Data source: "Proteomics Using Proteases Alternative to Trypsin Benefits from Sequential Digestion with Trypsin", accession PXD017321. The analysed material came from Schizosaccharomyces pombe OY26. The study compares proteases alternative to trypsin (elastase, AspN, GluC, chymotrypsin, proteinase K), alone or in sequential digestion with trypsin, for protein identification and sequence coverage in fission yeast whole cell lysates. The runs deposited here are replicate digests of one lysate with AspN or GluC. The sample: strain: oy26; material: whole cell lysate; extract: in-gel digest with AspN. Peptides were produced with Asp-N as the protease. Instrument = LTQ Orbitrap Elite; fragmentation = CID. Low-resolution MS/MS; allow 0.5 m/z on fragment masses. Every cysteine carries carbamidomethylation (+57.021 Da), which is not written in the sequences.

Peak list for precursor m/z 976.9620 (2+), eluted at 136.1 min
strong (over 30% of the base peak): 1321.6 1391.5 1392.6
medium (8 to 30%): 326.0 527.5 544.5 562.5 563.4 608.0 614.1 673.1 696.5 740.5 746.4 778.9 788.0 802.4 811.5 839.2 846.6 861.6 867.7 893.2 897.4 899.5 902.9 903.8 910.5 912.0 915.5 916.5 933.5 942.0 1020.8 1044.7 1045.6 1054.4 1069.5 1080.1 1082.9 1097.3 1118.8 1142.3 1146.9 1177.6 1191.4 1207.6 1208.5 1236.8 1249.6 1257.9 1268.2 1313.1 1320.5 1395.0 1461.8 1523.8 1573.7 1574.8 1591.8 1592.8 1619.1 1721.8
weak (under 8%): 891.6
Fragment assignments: y5 (562.5), y7 (746.4), b6 (802.4), y8-H2O (891.6), b7-H2O (897.4), b7 (915.5), b7 isotope (916.5), b9 (1207.6), b10 (1320.5), b11 (1391.5), b13-H2O (1573.7), b13-NH3 (1574.8), b13 (1591.8), b13 isotope (1592.8)
Top candidate: [+42.0106]-DCIEQNLEYLASIETL
Estimated confidence: 0.35
Other candidates: something unlisted - 0.65